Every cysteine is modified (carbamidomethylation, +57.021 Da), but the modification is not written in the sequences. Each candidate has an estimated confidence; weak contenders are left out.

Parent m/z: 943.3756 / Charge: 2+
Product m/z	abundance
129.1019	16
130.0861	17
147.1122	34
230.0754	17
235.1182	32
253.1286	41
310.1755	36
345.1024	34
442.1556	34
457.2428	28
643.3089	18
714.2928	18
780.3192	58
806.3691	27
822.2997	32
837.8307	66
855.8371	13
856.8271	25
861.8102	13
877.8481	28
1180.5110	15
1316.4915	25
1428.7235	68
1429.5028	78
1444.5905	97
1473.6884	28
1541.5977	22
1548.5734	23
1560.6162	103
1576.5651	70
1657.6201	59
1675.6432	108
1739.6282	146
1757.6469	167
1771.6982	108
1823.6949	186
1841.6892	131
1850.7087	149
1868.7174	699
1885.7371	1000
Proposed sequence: NPDDITQEEYGEFYK with a calcium ion in place of two protons (+37.947 Da); the site is not settled
Chance of being right: 0.90
Taxon: Homo sapiens | Observed mass: 1884.737 Da
Explained peaks:
y1+ +K 147.11
y2+ +Y 310.18
y3+ +F 457.24
y5+ +GE 643.31
y6+ +Y 806.37
y11+ 1444.59
y12++ +D 780.32
y13++ +D 837.83
y14+ +P 1771.70
b4+ 442.16
b12+ 1429.50
b13+ +F 1576.57
b14+ +Y 1739.63
y1-H2O+ 129.10
y1-NH3+ 130.09
y11-NH3++ 714.29
y12-H2O+ 1541.60
y13-NH3+ 1657.62
a13+ 1548.57
precursor+ 1885.74

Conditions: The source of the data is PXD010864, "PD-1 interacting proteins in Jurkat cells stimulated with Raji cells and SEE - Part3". Organism of origin: Homo sapiens. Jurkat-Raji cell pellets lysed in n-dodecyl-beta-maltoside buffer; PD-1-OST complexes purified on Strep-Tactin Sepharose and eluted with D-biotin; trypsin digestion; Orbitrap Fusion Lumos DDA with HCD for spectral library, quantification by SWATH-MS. Recorded for this sample: strain: Jurkat T cells with Raji B cells; material: cell lysate; extract: Strep-Tactin affinity purification of PD-1 complexes. The enzyme used for digestion was trypsin. Instrument used: Orbitrap Fusion Lumos. These are deconvoluted peaks, so an ion of higher charge, the precursor included, can appear at its 1+ m/z.